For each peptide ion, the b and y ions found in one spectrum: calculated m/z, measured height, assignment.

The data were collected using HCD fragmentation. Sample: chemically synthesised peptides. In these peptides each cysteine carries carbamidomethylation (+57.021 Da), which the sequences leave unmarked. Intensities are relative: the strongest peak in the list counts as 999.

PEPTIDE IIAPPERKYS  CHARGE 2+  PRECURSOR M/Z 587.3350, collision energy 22
227.175  330 (b2)
269.113  40 (y2)
298.213  240 (b3)
390.206  20 (y6++)
438.732  859 (y7++)
453.282  20 (b8++)
474.251  999 (y8++)
530.793  120 (y9++)
534.814  120 (b9++)
553.309  30 (y4)
779.405  70 (y6)
876.457  430 (y7)
905.557  30 (b8)
947.495  360 (y8)

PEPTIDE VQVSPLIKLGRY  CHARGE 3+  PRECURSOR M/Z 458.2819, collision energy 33
182.081  10 (y1)
228.134  340 (b2)
318.695  40 (y5++)
327.203  20 (b3)
375.237  50 (y6++)
395.204  220 (y3)
414.235  20 (b4)
431.779  80 (y7++)
433.279  20 (b8++)
480.305  999 (y8++)
508.288  440 (y4)
523.821  589 (y9++)
573.356  280 (y10++)
636.383  699 (y5)
637.385  270 (y11++)
749.467  480 (y6)
862.551  150 (y7)
959.604  320 (y8)
1046.636  170 (y9)

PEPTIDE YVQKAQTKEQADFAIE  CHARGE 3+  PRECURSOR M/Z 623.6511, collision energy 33
148.060  999 (y1)
261.145  290 (y2)
263.139  200 (b2)
391.198  160 (b3)
519.293  50 (b4)
538.790  20 (b9++)
590.330  90 (b5)
602.820  50 (b10++)
638.338  100 (b11++)
695.852  320 (b12++)
718.388  110 (b6)
769.386  150 (b13++)
804.904  150 (b14++)
819.436  70 (b7)
861.446  20 (b15++)
947.531  20 (b8)
1076.573  30 (b9)
1204.632  30 (b10)
1275.669  30 (b11)

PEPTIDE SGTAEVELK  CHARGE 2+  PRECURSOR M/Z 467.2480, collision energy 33
145.061  270 (b2)
147.113  470 (y1)
246.108  220 (b3)
260.197  679 (y2)
317.146  20 (b4)
344.697  60 (y6++)
389.239  240 (y3)
395.221  30 (y7++)
446.188  20 (b5)
488.308  490 (y4)
617.350  849 (y5)
688.388  999 (y6)
789.435  280 (y7)
846.457  150 (y8)

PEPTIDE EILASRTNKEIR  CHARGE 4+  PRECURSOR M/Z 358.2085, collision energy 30
175.119  140 (y1)
243.134  70 (b2)
273.174  10 (y4++)
288.203  290 (y2)
335.193  10 (y8+++)
358.872  50 (y9+++)
396.567  40 (y10+++)
417.246  120 (y3)
458.770  30 (y7++)
502.286  330 (y8++)
537.804  999 (y9++)
545.341  30 (y4)
594.346  80 (y10++)
659.383  20 (y5)
760.431  20 (y6)

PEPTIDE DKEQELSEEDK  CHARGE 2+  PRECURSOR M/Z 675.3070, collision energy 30
147.113  280 (y1)
244.129  569 (b2)
262.140  529 (y2)
373.172  549 (b3)
391.182  180 (y3)
480.219  20 (b8++)
501.230  120 (b4)
520.225  170 (y4)
553.746  10 (y9++)
607.257  639 (y5)
617.794  679 (y10++)
630.273  150 (b5)
720.341  500 (y6)
743.357  160 (b6)
830.389  50 (b7)
849.384  460 (y7)
959.432  180 (b8)
977.442  579 (y8)
1088.474  320 (b9)
1106.485  999 (y9)
1203.501  150 (b10)

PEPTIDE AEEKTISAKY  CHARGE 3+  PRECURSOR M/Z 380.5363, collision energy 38
182.081  390 (y1)
201.087  430 (b2)
234.626  10 (y4++)
310.176  999 (y2)
330.130  70 (b3)
380.198  20 (b7++)
381.213  220 (y3)
405.740  20 (y7++)
458.225  60 (b4)
468.245  480 (y4)
559.272  190 (b5)
581.329  90 (y5)
682.377  110 (y6)
810.472  30 (y7)